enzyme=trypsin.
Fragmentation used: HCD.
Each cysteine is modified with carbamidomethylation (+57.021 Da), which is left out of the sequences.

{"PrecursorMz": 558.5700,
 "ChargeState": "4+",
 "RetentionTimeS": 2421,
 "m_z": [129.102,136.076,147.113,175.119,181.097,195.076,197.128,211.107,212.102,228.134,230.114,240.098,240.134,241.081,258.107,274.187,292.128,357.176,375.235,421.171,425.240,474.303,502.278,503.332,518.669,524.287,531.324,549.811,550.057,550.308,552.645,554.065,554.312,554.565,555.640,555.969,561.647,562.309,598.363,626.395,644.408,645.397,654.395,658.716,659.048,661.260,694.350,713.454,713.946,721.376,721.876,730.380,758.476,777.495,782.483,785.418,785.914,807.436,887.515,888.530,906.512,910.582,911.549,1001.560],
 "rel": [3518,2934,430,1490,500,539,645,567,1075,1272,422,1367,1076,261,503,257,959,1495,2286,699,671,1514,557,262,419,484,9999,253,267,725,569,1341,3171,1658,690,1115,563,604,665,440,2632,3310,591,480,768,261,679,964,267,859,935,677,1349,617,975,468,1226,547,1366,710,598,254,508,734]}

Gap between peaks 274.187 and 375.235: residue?
Spacing 101.048 -> threonine (T), residue mass 101.048.

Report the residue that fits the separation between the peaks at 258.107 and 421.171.
The residue mass of tyrosine (Y) is 163.063, which matches the gap of 163.064.

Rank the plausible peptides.
QEYQEKGVRVLEKLGVTVR
Estimated probability: 99%

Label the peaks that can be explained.
y5 531.324; precursor-NH3^4 554.312; Y immonium 136.076; y6 644.408; y3 375.235; precursor-NH3^4 isotope 554.565; y4 474.303; y1 175.119; b2-H2O 240.098; precursor-H2O^4 554.065; b13-NH3^2 785.914; y13^2 713.454; int(YQ) 292.128; b12-H2O^2 isotope 721.876; b12-H2O^2 721.376; y17^3 isotope 659.048; b3 421.171; b12^2 730.380; y14^2 777.495; b2 258.107; y17^3 658.716; b13-H2O^2 785.418; y6-H2O 626.395; a2 230.114; y14^3 518.669; b2-NH3 241.081; y2 274.187

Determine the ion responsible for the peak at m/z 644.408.
m/z 644.408, ion y6, the last 6 residues (LGVTVR), charge 1+.